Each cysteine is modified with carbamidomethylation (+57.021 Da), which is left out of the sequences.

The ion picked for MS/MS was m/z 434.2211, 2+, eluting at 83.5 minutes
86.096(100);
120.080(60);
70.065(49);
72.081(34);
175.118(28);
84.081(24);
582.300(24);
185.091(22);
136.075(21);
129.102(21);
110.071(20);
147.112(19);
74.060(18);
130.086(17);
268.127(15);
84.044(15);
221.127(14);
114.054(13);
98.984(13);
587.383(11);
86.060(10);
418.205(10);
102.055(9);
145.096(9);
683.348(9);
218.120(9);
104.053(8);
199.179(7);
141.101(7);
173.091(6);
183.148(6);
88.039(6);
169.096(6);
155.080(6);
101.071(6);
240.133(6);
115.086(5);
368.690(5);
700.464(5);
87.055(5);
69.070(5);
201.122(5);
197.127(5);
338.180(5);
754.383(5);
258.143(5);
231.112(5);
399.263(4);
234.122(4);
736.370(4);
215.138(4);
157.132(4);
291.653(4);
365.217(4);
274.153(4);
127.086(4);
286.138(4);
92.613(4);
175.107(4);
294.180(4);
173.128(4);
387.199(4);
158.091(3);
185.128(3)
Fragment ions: 175.118 is y_1 +R | 338.180 is y_2 +Y | 582.300 is y_4 +FP | 291.653 is y_4^2+ | 683.348 is y_5 +T | 754.383 is y_6 +A | 114.054 is b_1 +(ac)-A | 185.091 is b_2 +A | 286.138 is b_3 +T | 158.091 is y_1-NH3 | 418.205 is y_3-NH3 | 736.370 is y_6-H2O | 368.690 is y_6-H2O^2+ | 268.127 is b_3-H2O | 86.060 is a_1 | 258.143 is a_3 | 70.065 is immonium P | 74.060 is immonium T | 120.080 is immonium F | 136.075 is immonium Y
ID: (ac)-AATFPYR
Reliability: near certain
Modifications: acetylation on the N-terminus
Calculated monoisotopic mass: 866.4287 Da
Bonds covered: 5 of 6
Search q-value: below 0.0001
From protein: Pre-mRNA-processing-splicing factor 8 (PRPF8, A0A671XKY5)
Location: 2-8
Neutral mass: 866.428 Da
Stretches of unproven order: F4-P5

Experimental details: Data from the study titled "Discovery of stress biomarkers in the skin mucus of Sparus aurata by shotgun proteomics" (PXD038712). Sample from Sparus aurata. The proteins had been digested by trypsin. The instrument used was Q Exactive.